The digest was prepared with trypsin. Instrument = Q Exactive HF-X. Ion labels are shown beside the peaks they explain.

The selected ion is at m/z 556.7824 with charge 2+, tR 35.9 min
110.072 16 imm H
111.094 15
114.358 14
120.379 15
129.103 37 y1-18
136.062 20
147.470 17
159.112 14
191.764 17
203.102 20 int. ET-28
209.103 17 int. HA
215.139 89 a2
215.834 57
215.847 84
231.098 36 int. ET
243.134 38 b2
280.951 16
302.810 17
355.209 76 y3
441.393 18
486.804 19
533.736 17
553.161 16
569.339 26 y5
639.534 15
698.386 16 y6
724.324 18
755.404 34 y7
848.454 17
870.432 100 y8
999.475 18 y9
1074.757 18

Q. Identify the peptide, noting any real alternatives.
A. LEDGETIHAK (99%)

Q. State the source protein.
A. Metacaspase-4 (AMC4, O64517), residues 214 to 223 (other genes whose proteins hold it: 1).

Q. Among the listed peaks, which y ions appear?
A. y3, y5, y6, y7, y8 and y9.

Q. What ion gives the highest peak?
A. The signal at m/z 870.432 is annotated y8: the last 8 residues (DGETIHAK), charge 1+.